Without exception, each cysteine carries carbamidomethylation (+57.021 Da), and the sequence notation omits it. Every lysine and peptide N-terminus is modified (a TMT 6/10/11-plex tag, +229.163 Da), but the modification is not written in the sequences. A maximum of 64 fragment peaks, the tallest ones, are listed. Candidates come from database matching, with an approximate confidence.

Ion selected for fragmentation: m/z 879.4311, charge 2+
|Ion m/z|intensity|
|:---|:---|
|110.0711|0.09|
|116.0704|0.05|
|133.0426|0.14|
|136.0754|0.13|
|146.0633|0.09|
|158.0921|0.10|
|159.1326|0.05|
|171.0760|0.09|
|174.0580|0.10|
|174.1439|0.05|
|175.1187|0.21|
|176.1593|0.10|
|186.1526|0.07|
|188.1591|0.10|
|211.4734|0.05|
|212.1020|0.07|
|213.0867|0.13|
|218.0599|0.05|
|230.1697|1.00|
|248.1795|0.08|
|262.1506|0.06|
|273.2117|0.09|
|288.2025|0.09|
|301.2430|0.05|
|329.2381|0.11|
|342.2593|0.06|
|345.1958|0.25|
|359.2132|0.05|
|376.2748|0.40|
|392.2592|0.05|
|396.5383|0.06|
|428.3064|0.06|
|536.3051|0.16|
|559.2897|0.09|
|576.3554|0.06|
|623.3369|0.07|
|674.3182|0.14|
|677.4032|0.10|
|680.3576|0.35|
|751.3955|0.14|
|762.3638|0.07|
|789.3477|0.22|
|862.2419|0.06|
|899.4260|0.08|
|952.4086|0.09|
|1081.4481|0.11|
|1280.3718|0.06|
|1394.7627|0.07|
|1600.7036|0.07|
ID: DVDDDYETAEK, probability 0.99
Mods: only the fixed ones
Elemental formula: C69[13C]8H118N14[15N]2O30
Theoretical neutral mass: 1756.8409 Da
Mass error: +3.8 ppm
Bonds covered: 8 of 10
From protein: AT-rich interactive domain-containing protein 4A (ARID4A, P29374)
Measured neutral mass: 1756.848 Da
Residues the ladder does not order: V2-D3, A9-E10
Peak annotations: 136.0754: immonium Y | 230.1697: whole tag | 345.1958: b1 | 376.2748: y1 | 559.2897: b3 | 576.3554: y3 | 674.3182: b4 | 677.4032: y4 | 789.3477: b5 | 952.4086: b6 | 1081.4481: b7

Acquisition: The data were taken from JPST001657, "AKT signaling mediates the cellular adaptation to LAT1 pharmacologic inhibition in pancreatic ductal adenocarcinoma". Origin (species): Homo sapiens. Conditions of this sample: strain: MIA PaCa-2; material: cells. Proteolysis: trypsin. For these measurements the instrument was Q Exactive.